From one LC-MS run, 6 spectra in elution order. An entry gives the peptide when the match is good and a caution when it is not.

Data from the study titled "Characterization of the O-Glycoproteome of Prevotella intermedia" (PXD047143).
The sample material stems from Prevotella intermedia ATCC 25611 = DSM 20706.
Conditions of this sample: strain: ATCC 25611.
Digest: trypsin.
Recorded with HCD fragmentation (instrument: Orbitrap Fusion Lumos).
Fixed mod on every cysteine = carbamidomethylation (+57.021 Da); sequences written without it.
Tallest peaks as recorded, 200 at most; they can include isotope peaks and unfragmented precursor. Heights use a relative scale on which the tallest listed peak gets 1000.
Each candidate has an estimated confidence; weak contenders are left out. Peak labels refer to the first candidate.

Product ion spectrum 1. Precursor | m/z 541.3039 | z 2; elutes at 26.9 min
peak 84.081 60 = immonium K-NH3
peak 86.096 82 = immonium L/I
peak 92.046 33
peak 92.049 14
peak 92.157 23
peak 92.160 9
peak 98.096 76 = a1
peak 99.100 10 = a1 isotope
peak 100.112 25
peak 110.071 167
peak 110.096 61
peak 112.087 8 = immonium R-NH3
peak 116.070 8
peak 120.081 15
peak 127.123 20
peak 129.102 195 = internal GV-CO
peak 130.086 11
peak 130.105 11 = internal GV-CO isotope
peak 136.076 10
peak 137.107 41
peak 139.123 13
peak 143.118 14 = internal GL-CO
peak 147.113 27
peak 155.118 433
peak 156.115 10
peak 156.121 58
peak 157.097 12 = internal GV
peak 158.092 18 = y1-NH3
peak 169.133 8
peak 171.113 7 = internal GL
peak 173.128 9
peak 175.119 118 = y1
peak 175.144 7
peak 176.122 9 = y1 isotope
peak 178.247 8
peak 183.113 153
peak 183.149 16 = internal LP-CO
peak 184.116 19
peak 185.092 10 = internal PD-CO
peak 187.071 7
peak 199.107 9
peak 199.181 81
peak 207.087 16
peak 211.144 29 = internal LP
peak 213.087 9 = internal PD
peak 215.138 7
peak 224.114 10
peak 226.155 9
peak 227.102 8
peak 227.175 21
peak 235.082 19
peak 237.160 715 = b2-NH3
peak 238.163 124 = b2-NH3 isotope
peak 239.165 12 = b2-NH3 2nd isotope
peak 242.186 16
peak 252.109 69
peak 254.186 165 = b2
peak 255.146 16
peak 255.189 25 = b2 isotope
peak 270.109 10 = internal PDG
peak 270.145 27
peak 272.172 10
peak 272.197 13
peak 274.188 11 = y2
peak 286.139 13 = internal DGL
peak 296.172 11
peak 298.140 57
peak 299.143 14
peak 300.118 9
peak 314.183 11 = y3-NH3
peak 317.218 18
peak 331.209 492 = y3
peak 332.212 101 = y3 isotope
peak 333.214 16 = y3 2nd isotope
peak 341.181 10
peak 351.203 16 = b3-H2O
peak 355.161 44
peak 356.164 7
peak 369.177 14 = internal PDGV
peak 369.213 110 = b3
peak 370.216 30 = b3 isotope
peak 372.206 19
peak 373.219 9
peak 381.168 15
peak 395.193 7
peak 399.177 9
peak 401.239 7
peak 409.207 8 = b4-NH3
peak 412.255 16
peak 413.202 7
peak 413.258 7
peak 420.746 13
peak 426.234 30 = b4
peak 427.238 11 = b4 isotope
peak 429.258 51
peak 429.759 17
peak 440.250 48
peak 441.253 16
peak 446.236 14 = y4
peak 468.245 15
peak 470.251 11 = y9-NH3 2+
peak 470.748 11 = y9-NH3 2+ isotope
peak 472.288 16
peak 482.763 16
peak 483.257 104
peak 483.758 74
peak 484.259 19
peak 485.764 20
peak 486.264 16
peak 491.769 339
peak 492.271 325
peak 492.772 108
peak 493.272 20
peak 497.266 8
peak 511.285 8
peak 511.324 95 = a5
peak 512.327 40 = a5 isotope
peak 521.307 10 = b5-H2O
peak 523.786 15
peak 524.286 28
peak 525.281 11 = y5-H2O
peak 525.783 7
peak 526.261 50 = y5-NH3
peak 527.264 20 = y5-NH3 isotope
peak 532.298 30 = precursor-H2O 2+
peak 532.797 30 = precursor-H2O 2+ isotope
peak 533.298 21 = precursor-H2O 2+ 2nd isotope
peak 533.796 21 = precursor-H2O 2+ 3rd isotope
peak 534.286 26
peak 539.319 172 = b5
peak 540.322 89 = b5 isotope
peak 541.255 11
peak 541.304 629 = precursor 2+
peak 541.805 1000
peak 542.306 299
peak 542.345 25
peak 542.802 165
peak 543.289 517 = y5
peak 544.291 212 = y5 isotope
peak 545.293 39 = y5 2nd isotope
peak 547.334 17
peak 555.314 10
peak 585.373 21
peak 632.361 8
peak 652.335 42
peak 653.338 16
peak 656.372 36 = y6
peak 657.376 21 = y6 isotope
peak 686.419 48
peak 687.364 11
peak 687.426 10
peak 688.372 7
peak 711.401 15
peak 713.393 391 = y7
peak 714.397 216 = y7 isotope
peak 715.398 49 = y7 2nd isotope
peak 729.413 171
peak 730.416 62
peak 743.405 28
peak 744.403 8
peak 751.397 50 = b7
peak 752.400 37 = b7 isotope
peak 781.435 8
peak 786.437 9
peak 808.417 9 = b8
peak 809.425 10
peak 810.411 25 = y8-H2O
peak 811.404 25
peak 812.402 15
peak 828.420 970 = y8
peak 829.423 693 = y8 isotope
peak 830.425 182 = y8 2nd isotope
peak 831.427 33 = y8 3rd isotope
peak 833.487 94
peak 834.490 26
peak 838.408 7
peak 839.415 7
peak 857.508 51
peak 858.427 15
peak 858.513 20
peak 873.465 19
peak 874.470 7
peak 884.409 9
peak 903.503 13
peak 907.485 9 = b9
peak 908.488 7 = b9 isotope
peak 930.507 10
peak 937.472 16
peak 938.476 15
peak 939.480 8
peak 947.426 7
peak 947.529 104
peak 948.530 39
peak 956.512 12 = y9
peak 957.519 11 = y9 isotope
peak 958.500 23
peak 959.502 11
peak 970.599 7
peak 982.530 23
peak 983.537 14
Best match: (+26.02)-VKDGLPDGVR (75%)
Neutral mass: 1080.593 Da

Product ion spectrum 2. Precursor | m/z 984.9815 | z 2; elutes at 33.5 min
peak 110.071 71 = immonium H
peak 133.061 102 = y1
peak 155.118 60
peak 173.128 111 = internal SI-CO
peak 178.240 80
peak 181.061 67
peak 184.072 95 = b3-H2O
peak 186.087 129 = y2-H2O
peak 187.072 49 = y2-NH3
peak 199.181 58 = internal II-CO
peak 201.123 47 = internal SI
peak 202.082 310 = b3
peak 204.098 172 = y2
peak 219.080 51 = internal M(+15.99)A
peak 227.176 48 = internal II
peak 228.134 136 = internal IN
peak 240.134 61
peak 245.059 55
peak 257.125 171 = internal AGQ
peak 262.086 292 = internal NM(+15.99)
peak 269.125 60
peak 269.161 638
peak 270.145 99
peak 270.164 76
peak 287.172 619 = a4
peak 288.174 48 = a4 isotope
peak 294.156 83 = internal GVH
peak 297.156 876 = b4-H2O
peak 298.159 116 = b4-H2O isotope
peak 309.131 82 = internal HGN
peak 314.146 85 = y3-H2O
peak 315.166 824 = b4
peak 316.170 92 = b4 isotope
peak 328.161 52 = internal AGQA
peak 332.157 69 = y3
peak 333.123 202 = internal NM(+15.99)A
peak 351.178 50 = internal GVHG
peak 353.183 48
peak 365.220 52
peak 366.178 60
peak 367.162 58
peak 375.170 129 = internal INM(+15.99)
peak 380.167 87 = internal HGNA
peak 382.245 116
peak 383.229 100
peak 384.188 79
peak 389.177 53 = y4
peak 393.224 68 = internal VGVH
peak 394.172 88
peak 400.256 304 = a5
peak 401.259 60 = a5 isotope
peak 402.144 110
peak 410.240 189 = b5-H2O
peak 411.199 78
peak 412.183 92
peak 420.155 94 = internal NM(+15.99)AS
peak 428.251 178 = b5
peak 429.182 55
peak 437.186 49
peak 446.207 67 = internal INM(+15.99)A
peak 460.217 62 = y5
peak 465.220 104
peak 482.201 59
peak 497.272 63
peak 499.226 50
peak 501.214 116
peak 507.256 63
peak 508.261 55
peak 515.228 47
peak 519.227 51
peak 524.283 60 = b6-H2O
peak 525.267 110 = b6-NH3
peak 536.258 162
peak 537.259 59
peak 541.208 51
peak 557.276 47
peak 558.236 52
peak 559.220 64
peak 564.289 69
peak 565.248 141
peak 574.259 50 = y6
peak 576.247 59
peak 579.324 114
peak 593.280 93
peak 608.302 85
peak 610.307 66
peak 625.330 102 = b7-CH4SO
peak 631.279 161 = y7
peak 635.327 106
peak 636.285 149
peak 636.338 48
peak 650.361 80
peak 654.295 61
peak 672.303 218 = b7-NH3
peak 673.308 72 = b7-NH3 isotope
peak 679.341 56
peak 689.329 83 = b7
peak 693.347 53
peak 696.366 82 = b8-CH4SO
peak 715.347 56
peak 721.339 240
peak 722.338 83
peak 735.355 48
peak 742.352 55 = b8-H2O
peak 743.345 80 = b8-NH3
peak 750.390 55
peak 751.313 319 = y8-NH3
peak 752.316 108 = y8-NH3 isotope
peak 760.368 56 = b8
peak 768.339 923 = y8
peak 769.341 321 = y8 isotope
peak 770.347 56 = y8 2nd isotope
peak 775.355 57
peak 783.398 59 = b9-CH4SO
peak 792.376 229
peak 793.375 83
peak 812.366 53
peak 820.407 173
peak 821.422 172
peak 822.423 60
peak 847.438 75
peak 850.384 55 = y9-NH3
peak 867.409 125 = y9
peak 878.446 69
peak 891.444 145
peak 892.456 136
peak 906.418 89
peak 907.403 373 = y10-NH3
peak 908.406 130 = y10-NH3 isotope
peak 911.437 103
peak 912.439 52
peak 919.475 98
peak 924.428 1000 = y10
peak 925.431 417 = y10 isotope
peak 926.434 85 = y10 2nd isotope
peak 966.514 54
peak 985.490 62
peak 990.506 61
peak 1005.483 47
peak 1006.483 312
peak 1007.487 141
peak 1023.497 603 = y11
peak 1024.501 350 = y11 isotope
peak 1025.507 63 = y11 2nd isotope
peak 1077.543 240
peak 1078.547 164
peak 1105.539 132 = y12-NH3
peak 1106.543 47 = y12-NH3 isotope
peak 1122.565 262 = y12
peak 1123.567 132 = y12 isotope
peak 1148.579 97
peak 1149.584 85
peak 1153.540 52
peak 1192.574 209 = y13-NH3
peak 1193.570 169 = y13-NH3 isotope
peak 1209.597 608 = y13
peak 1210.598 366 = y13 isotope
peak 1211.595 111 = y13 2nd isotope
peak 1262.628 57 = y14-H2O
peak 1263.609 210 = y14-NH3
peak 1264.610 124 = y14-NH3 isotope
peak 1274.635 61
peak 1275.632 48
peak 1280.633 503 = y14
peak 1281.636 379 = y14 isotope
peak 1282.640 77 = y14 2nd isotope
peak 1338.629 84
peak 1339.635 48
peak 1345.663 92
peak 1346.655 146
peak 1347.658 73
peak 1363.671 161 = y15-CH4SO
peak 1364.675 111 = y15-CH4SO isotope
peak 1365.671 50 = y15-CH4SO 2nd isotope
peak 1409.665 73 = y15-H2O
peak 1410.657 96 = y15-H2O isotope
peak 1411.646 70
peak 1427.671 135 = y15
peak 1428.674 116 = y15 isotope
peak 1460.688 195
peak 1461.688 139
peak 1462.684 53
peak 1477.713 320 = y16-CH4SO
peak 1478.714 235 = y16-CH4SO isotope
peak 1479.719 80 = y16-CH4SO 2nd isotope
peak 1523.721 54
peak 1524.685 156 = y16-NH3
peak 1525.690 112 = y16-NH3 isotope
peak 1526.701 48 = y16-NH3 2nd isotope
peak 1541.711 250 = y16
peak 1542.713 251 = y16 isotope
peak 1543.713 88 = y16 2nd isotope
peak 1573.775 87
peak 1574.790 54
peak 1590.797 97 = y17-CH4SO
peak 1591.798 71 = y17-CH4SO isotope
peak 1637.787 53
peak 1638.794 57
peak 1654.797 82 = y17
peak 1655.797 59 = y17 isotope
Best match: GGSIINM(+15.99)ASVVGVHGNAGQAN (99%)
Precursor mass error: +0.1 ppm | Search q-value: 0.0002 | Protein match: 3-oxoacyl-[acyl-carrier-protein] reductase (fabG, A0A0H5BA35) | Protein positions: 135-155 | Neutral mass: 1967.948 Da | Peptide ends: one end was not made by the enzyme | Order not shown by the fragments: G1-S3

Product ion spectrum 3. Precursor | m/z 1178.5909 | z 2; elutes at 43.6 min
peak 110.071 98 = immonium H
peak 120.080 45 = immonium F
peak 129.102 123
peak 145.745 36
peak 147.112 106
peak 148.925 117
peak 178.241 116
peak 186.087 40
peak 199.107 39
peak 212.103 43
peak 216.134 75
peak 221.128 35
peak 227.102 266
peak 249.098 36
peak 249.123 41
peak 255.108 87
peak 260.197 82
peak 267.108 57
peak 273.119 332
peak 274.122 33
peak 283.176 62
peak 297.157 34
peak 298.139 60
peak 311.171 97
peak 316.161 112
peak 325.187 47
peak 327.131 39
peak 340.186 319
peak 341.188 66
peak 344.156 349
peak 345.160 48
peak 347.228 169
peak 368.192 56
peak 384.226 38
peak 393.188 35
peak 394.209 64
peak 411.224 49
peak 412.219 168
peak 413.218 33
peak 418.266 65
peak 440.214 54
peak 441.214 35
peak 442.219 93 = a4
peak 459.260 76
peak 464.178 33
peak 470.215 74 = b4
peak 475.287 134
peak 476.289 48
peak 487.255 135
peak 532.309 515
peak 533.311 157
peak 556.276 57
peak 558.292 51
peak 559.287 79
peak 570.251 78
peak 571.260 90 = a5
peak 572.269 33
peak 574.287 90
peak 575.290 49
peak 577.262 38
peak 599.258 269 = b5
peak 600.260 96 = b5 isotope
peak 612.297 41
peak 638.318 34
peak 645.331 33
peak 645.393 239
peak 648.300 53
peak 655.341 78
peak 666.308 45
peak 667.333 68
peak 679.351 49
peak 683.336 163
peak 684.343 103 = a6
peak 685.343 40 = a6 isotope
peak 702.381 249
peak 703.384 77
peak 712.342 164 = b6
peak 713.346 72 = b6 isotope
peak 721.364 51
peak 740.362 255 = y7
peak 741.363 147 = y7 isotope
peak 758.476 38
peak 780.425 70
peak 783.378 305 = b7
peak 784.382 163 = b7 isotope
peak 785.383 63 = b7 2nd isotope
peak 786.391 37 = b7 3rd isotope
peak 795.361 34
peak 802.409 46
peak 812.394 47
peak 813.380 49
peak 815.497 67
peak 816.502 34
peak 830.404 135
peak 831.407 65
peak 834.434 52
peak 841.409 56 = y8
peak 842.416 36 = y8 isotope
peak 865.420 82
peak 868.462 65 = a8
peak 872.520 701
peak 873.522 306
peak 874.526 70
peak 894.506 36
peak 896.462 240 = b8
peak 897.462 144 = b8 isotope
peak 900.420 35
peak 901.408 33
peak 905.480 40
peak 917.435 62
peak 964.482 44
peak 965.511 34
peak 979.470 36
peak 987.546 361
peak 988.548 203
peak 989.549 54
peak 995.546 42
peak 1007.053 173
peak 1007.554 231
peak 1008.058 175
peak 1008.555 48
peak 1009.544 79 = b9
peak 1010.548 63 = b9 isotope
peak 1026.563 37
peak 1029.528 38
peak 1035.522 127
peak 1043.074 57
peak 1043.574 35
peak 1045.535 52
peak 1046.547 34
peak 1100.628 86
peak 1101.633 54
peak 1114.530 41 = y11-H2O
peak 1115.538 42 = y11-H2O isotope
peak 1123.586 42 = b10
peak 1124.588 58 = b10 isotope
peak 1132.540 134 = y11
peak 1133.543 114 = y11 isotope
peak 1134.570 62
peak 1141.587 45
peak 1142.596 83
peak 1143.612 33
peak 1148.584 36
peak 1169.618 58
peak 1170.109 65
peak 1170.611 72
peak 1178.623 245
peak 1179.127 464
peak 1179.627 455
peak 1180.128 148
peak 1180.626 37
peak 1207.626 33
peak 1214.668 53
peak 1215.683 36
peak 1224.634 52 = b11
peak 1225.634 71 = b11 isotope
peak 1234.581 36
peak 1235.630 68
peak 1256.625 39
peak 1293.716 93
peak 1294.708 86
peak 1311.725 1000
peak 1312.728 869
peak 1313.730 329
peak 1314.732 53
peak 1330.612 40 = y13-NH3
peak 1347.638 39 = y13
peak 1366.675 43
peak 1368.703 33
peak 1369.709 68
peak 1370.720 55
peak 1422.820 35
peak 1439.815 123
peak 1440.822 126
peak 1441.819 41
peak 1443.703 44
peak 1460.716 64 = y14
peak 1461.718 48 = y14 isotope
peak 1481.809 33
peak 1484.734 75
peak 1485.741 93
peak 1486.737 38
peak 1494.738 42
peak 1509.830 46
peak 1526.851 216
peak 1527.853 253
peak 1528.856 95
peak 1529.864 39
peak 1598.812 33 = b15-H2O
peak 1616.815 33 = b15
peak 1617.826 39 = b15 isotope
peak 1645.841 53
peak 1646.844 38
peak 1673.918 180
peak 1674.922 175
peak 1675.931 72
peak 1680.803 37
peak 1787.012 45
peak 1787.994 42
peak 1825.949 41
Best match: FGQHELAIINTPGHTPGGVTFY (90%)
Precursor mass error: +1.0 ppm | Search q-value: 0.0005 | Neutral mass: 2355.167 Da | Peptide ends: one end was not made by the enzyme | Order not shown by the fragments: F1-H4, P12-H14, P16-Y22

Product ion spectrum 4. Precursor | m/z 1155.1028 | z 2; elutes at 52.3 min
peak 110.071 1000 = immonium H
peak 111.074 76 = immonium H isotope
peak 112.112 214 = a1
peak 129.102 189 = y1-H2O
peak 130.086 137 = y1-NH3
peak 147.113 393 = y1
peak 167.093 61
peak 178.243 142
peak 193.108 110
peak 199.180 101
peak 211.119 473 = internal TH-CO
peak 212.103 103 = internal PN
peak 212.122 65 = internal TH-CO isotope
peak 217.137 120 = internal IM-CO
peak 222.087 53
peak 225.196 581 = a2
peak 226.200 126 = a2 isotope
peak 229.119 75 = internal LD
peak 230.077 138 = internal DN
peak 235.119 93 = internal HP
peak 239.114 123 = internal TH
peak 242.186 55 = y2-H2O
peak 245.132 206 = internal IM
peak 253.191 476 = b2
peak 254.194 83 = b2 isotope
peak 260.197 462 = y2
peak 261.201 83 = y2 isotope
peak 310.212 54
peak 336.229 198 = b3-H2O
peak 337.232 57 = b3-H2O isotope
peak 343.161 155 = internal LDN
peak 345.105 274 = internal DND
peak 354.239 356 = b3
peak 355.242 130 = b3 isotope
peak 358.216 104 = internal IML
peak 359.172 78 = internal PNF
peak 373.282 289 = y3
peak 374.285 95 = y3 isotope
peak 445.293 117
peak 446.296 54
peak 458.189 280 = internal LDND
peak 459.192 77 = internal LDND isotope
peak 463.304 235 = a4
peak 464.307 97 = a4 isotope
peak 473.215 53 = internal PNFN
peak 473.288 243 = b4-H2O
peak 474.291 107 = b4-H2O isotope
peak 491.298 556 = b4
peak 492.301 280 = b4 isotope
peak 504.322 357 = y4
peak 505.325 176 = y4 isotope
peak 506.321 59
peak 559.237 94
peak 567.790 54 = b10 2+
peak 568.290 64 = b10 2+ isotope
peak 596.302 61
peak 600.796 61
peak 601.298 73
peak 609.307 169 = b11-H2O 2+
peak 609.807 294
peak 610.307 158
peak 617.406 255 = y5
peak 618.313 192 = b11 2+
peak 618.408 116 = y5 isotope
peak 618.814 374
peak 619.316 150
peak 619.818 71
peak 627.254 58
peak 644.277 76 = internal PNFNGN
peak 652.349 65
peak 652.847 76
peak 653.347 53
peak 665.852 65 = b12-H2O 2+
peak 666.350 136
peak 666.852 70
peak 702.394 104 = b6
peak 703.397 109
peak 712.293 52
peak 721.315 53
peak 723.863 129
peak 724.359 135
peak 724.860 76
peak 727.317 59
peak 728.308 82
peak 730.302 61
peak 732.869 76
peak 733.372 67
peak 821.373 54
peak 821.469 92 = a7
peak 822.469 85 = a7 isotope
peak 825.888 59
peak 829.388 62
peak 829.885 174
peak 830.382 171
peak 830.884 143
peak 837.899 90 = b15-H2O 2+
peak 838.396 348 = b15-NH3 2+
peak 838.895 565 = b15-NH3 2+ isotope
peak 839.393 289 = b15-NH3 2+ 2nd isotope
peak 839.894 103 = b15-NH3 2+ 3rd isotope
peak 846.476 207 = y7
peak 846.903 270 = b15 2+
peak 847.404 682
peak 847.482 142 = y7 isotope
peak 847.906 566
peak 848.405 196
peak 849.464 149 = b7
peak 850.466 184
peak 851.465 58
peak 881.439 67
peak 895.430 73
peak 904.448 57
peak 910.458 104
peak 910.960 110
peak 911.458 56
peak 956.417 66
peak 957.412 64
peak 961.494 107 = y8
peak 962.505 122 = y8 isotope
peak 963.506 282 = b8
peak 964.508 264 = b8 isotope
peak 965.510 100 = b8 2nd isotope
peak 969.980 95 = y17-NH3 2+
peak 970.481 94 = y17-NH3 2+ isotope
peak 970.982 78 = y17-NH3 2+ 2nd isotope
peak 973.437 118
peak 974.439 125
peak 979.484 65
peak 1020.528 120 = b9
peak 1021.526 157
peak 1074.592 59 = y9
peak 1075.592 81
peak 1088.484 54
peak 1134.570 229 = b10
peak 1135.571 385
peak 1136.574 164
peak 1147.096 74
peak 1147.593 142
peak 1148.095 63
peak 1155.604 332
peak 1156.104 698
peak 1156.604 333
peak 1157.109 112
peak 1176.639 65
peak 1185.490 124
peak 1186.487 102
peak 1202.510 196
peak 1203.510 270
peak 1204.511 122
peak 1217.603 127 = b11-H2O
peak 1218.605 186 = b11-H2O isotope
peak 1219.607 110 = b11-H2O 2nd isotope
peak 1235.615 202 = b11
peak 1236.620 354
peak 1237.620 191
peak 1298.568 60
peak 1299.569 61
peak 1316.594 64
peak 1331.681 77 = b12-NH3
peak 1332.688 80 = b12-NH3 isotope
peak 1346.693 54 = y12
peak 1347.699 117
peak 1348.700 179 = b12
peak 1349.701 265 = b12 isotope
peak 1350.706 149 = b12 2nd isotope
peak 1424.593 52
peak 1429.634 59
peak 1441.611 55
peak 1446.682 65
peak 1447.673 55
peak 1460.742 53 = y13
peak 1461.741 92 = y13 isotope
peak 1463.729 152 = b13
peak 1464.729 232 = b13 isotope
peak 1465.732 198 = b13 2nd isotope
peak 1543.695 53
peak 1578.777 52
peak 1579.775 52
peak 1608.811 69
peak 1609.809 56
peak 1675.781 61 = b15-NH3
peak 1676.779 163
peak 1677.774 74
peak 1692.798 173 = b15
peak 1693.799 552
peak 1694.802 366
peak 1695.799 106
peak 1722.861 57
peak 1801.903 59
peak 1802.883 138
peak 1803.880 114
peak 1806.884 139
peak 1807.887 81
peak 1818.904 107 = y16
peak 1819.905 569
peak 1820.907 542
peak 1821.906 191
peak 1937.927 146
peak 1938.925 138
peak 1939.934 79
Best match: (+26.02)-IITHPNFNGNTLDNDIMLIK (40%)
Neutral mass: 2308.191 Da

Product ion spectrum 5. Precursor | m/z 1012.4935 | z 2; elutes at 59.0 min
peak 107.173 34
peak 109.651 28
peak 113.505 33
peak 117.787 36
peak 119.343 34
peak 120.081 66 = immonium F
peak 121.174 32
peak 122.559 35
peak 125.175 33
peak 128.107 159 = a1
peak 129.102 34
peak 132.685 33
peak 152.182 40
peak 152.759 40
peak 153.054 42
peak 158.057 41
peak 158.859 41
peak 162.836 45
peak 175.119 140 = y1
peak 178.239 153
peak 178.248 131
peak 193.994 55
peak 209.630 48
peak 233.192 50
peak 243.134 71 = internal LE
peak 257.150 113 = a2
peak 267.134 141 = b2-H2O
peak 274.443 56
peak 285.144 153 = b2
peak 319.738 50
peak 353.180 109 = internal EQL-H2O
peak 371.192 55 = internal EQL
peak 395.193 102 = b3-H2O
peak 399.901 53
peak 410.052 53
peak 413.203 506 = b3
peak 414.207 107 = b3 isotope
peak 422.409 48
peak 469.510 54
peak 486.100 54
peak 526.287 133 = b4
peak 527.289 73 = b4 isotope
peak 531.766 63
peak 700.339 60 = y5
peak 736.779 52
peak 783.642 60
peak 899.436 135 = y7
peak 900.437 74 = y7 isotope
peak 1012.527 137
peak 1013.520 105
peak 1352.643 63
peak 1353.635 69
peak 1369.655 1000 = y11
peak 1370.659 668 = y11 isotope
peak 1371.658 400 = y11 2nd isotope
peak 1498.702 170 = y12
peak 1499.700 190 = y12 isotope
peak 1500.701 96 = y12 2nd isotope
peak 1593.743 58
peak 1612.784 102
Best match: (+42.01)-LEQLEPMEIAQFYTNR (40%)
Neutral mass: 2022.972 Da

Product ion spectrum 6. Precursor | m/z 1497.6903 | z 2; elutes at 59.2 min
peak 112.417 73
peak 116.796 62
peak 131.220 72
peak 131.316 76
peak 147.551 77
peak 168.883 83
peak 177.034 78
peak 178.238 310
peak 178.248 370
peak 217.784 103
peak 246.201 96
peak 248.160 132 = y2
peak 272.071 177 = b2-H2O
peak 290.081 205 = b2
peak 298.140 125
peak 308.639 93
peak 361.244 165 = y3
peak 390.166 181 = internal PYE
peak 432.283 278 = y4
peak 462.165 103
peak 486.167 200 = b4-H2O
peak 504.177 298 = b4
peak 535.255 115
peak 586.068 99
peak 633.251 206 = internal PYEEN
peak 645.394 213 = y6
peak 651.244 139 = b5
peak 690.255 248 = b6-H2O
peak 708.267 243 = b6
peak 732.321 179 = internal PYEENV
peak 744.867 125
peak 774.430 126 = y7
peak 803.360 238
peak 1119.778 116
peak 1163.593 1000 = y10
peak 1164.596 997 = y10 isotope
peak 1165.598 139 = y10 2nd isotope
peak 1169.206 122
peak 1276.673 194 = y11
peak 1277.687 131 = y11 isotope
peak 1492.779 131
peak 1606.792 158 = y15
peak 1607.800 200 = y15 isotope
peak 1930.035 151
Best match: (+42.01)-SCVDFGFSSVM(+15.99)IDGSALPYEENVALTK (40%)
Neutral mass: 2993.366 Da